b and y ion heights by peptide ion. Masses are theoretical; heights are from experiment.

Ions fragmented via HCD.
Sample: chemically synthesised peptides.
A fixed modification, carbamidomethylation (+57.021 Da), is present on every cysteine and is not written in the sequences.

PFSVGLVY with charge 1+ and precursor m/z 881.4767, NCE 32
245.1284; 570 (b2) | 281.1496; 130 (y2) | 332.1605; 1000 (b3) | 431.2289; 210 (b4) | 451.2551; 30 (y4) | 488.2504; 380 (b5) | 550.3235; 30 (y5) | 601.3344; 740 (b6)
700.4028; 200 (b7)

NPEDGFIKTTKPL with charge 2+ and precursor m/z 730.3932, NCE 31
212.1030; 104 (b2) | 229.1547; 1000 (y2) | 341.1456; 62 (b3) | 357.2496; 42 (y3) | 456.1725; 62 (b4) | 458.2973; 21 (y4) | 616.3195; 62 (b11^2+) | 624.8453; 21 (y11^2+)
660.2624; 42 (b6) | 673.3718; 250 (y12^2+) | 687.4399; 62 (y6) | 773.3464; 62 (b7) | 901.4414; 42 (b8) | 1002.4891; 62 (b9) | 1103.5367; 42 (b10) | 1119.6409; 62 (y10)
1231.6317; 146 (b11) | 1248.6835; 42 (y11)

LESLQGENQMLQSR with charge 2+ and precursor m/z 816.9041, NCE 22
175.1190; 100 (y1) | 243.1339; 150 (b2) | 262.1510; 350 (y2) | 330.1660; 150 (b3) | 390.2096; 400 (y3) | 443.2500; 100 (b4) | 503.2936; 250 (y4) | 571.3086; 300 (b5)
595.7828; 250 (y10^2+) | 634.3341; 200 (y5) | 652.3248; 150 (y11^2+) | 695.8408; 500 (y12^2+) | 757.3727; 100 (b7) | 762.3927; 150 (y6) | 871.4156; 50 (b8) | 876.4356; 300 (y7)
999.4742; 100 (b9) | 1005.4782; 150 (y8) | 1062.4996; 1000 (y9) | 1130.5146; 100 (b10) | 1190.5582; 450 (y10) | 1243.5988; 150 (b11) | 1371.6573; 100 (b12) | 1390.6743; 50 (y12)